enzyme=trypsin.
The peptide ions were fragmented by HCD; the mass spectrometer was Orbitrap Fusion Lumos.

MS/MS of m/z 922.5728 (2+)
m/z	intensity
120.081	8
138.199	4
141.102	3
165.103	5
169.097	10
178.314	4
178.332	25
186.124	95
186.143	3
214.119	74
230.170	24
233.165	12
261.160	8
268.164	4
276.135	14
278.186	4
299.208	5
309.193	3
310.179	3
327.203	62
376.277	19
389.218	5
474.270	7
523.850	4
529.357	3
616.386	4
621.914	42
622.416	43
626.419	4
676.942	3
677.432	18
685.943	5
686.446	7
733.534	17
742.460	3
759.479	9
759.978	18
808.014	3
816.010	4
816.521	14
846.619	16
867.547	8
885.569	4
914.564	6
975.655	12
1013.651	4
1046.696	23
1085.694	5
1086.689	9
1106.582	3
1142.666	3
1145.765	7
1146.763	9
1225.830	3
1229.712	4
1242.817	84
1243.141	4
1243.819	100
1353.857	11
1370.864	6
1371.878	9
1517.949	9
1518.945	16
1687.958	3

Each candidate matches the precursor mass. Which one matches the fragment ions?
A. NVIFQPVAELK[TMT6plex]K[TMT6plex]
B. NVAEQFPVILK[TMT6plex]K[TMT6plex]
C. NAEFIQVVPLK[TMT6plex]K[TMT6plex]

Option A: NVIFQPVAELK[TMT6plex]K[TMT6plex].

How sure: 99%
What each peak is:
1243.819  y7 isotope
186.124  a2
1242.817  y7
214.119  b2
327.203  b3
622.416  y7++ isotope
621.914  y7++
230.170  whole tag
1046.696  y5
376.277  y1
677.432  y8-NH3++
733.534  y2
846.619  y3
1518.945  y9 isotope
276.135  int FQ
233.165  int IF-CO
975.655  y4
1353.857  y8-NH3
759.479  y9++
1146.763  y6 isotope
1517.949  y9
1371.878  y8 isotope
867.547  int PVAELK[TMT6plex]
261.160  int IF
120.081  F immonium
686.446  y8++ isotope
474.270  b4
1145.765  y6
1370.864  y8
389.218  int IFQ
685.943  y8++
299.208  a3
816.010  y10++
268.164  int PVA
676.942  y8-H2O++
309.193  b3-H2O
310.179  b3-NH3